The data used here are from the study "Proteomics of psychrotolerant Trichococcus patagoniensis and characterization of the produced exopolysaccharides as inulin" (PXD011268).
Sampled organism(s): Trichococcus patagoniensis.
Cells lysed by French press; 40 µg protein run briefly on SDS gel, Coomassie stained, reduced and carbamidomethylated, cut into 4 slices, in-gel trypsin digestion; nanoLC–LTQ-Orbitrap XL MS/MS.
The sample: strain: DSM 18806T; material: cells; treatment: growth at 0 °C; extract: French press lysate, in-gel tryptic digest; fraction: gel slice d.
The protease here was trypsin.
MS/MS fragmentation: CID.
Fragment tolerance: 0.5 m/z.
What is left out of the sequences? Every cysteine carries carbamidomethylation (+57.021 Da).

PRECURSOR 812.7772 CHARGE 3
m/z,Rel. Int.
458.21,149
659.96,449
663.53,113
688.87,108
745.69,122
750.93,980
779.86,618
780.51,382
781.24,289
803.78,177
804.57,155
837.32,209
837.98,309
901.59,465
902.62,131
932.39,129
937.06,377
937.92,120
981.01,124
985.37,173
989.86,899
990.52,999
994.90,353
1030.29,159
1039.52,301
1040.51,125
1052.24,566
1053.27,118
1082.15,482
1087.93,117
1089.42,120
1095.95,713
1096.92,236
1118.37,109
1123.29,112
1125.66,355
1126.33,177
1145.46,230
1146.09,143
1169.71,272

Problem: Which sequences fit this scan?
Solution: VSFDDAKLLENFRTINDVIVK (firm)

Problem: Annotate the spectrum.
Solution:
y4: 458.21
y11++: 659.96
y13++: 781.24
y14++: 837.32
y16++: 937.06
y17++: 994.90
y17+++: 663.53
y18++: 1052.24
y19++: 1125.66
y19+++: 750.93
y20+++: 779.86
b16++: 932.39
b17++: 989.86
b18++: 1039.52
b19++: 1095.95
b20++: 1145.46
b17-H2O++: 981.01
y8 or y15++: 901.59